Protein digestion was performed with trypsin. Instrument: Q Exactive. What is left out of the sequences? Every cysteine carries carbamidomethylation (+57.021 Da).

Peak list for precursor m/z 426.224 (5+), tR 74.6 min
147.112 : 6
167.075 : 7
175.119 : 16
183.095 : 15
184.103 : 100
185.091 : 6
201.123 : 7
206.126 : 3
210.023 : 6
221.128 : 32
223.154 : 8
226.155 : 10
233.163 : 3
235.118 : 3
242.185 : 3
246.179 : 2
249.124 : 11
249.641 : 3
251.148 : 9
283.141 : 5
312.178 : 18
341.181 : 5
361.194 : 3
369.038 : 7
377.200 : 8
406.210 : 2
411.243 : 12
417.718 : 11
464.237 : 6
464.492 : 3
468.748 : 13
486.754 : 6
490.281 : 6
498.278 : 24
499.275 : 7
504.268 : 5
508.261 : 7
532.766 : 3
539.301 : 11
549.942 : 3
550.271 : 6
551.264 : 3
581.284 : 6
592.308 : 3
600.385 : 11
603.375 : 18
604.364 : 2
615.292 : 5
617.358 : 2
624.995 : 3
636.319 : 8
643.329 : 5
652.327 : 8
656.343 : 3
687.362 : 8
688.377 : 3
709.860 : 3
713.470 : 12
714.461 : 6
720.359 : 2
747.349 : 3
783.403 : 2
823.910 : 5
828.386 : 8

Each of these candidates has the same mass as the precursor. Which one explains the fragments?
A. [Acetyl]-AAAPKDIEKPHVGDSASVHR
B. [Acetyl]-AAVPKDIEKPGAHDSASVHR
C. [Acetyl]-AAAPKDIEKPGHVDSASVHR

Candidate A. The number of matched b and y ions is 15 for A, 9 for B and 13 for C.

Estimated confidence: secure, 99%
Ion assignments: 175.119 y_1; 312.178 y_2; 411.243 y_3; 206.126 y_3 2+; 498.278 y_4; 249.641 y_4 2+; 656.343 y_6; 828.386 y_8; 464.237 y_9 2+; 532.766 y_10 2+; 581.284 y_11 2+; 709.860 y_13 2+; 823.910 y_15 2+; 592.308 y_16 3+; 185.091 b_2; 636.319 y_12-H2O 2+; 341.181 int PKD